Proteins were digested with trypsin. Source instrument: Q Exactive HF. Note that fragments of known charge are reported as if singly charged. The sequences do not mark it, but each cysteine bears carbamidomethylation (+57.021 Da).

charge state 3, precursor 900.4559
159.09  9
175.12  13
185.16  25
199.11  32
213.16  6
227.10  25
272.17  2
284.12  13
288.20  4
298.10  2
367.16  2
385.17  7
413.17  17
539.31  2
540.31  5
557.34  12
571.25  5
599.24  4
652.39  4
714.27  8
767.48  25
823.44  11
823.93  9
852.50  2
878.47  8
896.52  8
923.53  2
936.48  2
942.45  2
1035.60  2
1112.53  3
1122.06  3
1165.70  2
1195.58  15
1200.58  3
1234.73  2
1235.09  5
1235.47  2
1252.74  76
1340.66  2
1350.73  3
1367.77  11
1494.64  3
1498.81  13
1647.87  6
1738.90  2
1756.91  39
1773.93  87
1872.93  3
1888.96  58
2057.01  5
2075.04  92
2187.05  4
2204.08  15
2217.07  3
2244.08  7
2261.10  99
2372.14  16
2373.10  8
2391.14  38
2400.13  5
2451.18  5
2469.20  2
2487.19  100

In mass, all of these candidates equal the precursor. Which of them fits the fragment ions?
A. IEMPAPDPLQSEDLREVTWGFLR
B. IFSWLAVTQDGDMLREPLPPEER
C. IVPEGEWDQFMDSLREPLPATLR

C = IVPEGEWDQFMDSLREPLPATLR.

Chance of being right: 0.99
Fragment ions:
159.09: W immonium
175.12: y_1
185.16: a_2
199.11: internal-PE-CO
213.16: b_2
227.10: internal-PE
284.12: internal-PEG
288.20: y_2
413.17: internal-PEGE
540.31: y_5-NH3
557.34: y_5
599.24: internal-PEGEW
714.27: internal-PEGEWD
767.48: y_7
823.44: y_14++
878.47: y_15-H2O++
896.52: y_8
1035.60: y_9-NH3
1122.06: y_19-H2O++
1165.70: y_10
1195.58: y_20++
1234.73: y_11-H2O
1235.09: y_21-H2O++
1252.74: y_11
1350.73: y_12-NH3
1367.77: y_12
1498.81: y_13
1756.91: y_15-NH3
1773.93: y_15
1888.96: y_16
2057.01: y_17-H2O
2075.04: y_17
2187.05: y_18-NH3
2204.08: y_18
2244.08: y_19-NH3
2261.10: y_19
2372.14: y_20-H2O
2373.10: y_20-NH3
2469.20: y_21-H2O
2487.19: y_21